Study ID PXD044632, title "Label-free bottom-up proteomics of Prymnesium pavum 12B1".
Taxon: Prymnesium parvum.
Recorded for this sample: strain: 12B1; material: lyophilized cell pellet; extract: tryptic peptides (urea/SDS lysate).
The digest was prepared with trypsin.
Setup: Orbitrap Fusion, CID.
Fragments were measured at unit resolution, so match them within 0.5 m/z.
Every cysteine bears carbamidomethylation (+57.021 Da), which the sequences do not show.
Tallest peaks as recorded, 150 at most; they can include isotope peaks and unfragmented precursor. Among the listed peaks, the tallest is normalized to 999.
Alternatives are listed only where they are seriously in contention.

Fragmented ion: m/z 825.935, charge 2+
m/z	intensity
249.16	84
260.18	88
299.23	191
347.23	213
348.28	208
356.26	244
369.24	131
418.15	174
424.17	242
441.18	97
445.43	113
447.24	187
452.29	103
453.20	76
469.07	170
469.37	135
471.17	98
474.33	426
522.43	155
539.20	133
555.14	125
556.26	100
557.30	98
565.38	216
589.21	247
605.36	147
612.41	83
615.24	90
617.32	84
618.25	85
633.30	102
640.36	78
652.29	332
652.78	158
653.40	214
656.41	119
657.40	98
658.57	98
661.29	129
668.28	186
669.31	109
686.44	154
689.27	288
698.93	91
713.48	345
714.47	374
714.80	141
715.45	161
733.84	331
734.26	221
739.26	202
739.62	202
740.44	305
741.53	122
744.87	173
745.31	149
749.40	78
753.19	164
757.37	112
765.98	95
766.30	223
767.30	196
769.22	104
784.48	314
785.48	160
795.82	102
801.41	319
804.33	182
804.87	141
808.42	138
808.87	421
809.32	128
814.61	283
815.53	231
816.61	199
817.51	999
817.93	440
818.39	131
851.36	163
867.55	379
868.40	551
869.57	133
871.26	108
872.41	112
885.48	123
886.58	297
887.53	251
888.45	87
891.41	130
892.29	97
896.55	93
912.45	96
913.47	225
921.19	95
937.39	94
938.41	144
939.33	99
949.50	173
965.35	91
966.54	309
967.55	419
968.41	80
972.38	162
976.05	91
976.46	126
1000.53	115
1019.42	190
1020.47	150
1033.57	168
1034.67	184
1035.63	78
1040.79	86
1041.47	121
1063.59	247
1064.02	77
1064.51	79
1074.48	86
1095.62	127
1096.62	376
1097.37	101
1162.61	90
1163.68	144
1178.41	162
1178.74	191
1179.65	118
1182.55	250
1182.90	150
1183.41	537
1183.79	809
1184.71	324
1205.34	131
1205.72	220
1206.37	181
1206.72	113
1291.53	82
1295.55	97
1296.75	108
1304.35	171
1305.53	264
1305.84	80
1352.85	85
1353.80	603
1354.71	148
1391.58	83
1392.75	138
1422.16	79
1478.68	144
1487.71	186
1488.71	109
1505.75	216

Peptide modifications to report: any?
The answer is no.

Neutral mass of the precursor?
The calculation (m/z − 1.00728) × 2 returns 1649.855 Da.

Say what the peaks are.
m/z 260.18: y2+
m/z 347.23: y3+
m/z 418.15: y4+
m/z 565.38: y5+
m/z 652.29: y6+
m/z 739.26: y7+
m/z 867.55: y8+
m/z 966.54: y9+
m/z 1095.62: y10+
m/z 1182.55: y11+
m/z 1295.55: y12+
m/z 1352.85: y13+
m/z 733.84: y14++
m/z 299.23: b3+
m/z 356.26: b4+
m/z 469.37: b5+
m/z 784.48: b8+
m/z 912.45: b9+
m/z 1391.58: b14+
m/z 452.29: b5-NH3+
m/z 668.28: b7-NH3+
m/z 785.48: b8+ isotope

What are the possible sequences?
NALGLSEVQSSFASIK, 99%

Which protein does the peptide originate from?
Probable acetate kinase (AB1Y20_007935, A0AB34IU47), residues 405 to 420.